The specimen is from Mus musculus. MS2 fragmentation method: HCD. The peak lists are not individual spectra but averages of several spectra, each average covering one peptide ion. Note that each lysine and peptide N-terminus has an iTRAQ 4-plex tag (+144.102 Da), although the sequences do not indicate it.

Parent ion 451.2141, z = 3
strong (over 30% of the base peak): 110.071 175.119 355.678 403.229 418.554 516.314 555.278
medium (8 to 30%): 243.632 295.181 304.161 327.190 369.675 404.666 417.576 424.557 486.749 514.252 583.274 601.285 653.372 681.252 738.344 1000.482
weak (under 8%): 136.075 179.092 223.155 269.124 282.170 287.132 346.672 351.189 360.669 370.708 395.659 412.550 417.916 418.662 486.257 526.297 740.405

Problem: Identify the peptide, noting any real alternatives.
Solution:
1. HS(ph)YSHIVER (very strong)

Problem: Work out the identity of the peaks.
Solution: Imm-H = 110.071, Imm-Y = 136.075, y1 = 175.119, b1 = 282.170, y2-NH3 = 287.132, y2 = 304.161, y5²⁺ = 327.190, b2-H3PO4 = 351.189, b5-H3PO4²⁺ = 369.675, y6²⁺ = 370.708, y3 = 403.229, precursor-H3PO4³⁺ = 418.554, b5²⁺ = 418.662, y8-H3PO4²⁺ = 486.749, b3-H3PO4 = 514.252, y4 = 516.314, b4-H3PO4 = 601.285, y5 = 653.372, b4-H2O = 681.252, b5-H3PO4 = 738.344, y6 = 740.405

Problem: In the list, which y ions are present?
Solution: y1, y2, y3, y4, y5 and y6.

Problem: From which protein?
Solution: Rho guanine nucleotide exchange factor 5 (Arhgef5, E9Q7D5), residues 719 to 727.